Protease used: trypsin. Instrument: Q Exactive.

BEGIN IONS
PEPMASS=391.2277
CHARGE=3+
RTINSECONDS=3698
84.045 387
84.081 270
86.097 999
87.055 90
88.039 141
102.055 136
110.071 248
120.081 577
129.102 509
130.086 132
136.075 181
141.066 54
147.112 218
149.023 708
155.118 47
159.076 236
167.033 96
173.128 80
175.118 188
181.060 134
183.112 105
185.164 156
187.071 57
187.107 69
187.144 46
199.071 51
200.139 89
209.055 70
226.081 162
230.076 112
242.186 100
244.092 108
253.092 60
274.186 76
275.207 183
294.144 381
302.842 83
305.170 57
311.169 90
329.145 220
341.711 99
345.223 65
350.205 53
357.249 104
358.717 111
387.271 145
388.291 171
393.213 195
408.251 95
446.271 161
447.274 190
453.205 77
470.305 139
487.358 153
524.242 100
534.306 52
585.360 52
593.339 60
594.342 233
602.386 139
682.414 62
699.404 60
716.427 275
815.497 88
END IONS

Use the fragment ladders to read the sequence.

The precursor sits at m/z 391.2277 with charge 3+, so the neutral mass is 1170.661 Da.

With water plus a proton (19.018) as the starting point, the y ladder from the C-terminus reads:
y1 147.112: +128.094 = K
y2 275.207: +128.095 = K
y3 388.291: +113.084 = L/I
y4 487.358: +99.067 = V
y5 602.386: +115.028 = D
y6 716.427: +114.041 = N
y7 815.497: +99.070 = V
Mass difference, last y ion to MH+: 356.17 = residues left unassigned

Putting the steps together: {356.17}VNDVLKK. This is not a full sequence. Leu and Ile weigh the same, so both are written L.

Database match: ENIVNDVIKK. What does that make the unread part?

Gap 356.17 -> ENI (356.170)
Its calculated mass is 1170.661 Da, and the precursor gives 1170.661.

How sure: firm, 99%
Peak assignments:
84.045  imm. E-H2O
84.081  imm. K-NH3
86.097  imm. L/I
87.055  imm. N
88.039  imm. D
102.055  a1
129.102  y1-H2O
130.086  y1-NH3
147.112  y1
226.081  b2-H2O
244.092  b2
275.207  y2
329.145  int. VND
350.205  y6-NH3²⁺
358.717  y6²⁺
388.291  y3
408.251  y7²⁺
487.358  y4
585.360  y5-NH3
602.386  y5
699.404  y6-NH3
716.427  y6
815.497  y7